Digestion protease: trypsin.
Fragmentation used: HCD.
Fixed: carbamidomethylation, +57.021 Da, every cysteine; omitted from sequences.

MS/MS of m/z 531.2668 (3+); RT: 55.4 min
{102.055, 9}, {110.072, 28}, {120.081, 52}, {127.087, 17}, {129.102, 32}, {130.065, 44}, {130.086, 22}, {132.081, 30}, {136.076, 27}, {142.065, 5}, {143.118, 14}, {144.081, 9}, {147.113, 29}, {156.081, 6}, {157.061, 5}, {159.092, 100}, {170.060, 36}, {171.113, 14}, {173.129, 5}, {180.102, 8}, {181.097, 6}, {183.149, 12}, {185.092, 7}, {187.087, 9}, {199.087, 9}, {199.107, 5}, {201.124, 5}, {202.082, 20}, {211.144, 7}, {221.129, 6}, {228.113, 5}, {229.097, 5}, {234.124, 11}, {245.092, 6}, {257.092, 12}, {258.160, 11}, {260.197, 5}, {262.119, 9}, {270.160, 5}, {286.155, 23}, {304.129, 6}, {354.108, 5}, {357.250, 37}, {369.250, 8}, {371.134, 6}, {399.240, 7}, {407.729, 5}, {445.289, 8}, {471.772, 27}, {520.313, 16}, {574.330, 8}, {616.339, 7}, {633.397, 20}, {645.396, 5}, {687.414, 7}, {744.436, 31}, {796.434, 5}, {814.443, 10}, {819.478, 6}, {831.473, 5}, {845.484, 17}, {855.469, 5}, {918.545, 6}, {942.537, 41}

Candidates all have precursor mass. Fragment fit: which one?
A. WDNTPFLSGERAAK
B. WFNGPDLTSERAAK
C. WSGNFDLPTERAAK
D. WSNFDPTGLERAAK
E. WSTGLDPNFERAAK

It's D: WSNFDPTGLERAAK. Matched fragment ions of the b and y series: 4 for A, 3 for B, 3 for C, 8 for D and 3 for E.

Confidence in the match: 99%
Ion assignments: 102.06 immonium E | 120.08 immonium F | 129.10 y1-H2O | 130.09 y1-NH3 | 147.11 y1 | 159.09 immonium W | 201.12 y2-NH3 | 371.13 b3-NH3 | 445.29 y4 | 471.77 y9++ | 574.33 y5 | 687.41 y6 | 744.44 y7 | 845.48 y8 | 942.54 y9